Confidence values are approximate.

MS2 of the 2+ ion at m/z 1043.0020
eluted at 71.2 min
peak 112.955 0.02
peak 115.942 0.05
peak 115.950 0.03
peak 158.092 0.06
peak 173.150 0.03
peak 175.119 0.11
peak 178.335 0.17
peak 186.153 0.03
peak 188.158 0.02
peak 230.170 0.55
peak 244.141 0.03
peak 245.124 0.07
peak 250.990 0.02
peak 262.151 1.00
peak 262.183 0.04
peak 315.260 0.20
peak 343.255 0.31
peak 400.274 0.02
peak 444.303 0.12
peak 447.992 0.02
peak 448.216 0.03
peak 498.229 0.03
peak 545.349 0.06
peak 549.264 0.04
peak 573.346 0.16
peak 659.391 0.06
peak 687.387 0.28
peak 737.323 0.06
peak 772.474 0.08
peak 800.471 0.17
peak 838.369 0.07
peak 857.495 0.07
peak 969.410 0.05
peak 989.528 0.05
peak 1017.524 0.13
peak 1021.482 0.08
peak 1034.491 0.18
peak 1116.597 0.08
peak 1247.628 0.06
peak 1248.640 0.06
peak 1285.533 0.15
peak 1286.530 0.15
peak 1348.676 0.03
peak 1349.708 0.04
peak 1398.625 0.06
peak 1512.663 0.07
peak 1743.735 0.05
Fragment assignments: 175.119 y1 +R, 262.151 y2 +S, 448.216 y4 +AD, 549.264 y5 +T, 737.323 y7 +GM, 838.369 y8 +T, 969.410 y9 +M, 1285.533 y12 +GC(+57.02)V, 1398.625 y13 +I, 1512.663 y14 +N, 343.255 b1 +(+229.16)-I, 444.303 b2 +T, 573.346 b3 +E, 687.387 b4 +N, 800.471 b5 +I, 857.495 b6 +G, 1017.524 b7 +C(+57.02), 1116.597 b8 +V, 1247.628 b9 +M, 1348.676 b10 +T, 158.092 y1-NH3, 244.141 y2-H2O, 245.124 y2-NH3, 315.260 a1, 545.349 a3, 659.391 a4, 772.474 a5, 989.528 a7, 1034.491 prec-NH3^2+, 230.170 cleaved tag, 1248.640 b9 iso1, 1286.530 y12 iso1
Best hit: (+229.16)-ITENIGC(+57.02)VMTGMTADSR
Conf.: 99%
Calculated mass: 2083.9903 Da | Mass error: -0.4 ppm | Explained intensity: 88% | Bonds covered: 14 of 16 | Order not fixed by the main ion series: G11-M12, A14-D15

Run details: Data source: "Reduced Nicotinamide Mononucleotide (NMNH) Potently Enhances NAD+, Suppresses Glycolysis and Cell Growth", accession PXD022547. Sample source (organism): Homo sapiens. Digest: trypsin. Which instrument and fragmentation? Orbitrap Fusion Lumos and HCD.